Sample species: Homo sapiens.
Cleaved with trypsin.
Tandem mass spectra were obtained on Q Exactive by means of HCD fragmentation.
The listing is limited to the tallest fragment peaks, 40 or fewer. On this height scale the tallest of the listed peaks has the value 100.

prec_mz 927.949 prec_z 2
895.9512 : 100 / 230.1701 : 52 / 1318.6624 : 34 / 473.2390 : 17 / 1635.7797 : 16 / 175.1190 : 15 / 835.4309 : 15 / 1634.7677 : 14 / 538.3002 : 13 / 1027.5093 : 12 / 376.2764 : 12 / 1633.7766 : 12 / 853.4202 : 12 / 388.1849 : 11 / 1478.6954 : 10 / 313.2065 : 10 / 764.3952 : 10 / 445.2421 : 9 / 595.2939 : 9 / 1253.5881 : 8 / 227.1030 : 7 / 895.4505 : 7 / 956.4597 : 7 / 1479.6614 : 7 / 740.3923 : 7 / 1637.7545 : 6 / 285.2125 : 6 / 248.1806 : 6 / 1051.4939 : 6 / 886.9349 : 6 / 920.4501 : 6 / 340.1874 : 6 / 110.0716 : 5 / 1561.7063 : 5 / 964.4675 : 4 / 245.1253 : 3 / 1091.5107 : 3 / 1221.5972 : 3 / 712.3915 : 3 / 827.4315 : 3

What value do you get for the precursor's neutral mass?
1853.883 Da, which is the difference m/z − 1.00728 multiplied by 2.

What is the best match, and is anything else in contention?
#1 [+229.1629]-M[+15.9949]C[+57.0215]PGLSEAPELYSR (0.99)

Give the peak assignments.
895.9512 (precursor-CH4SO^2), 230.1701 (intact tag), 1318.6624 (y12), 473.2390 (b2-CH4SO), 175.1190 (y1), 835.4309 (y7), 538.3002 (y4), 1027.5093 (b8-CH4SO), 1478.6954 (y13), 764.3952 (y6), 740.3923 (b5-CH4SO), 1051.4939 (y9), 340.1874 (internal PEL), 964.4675 (y8), 245.1253 (y2-NH3), 1091.5107 (b8), 1221.5972 (y11), 827.4315 (b6-CH4SO)

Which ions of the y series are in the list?
y1, y4, y6, y7, y8, y9, y11, y12 and y13.

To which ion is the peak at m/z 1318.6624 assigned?
m/z 1318.6624 is due to y12, that is, the last 12 residues (PGLSEAPELYSR), charge 1+.

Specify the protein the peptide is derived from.
Mas-related G-protein coupled receptor member F (MRGPRF, Q96AM1), residues 17 to 30.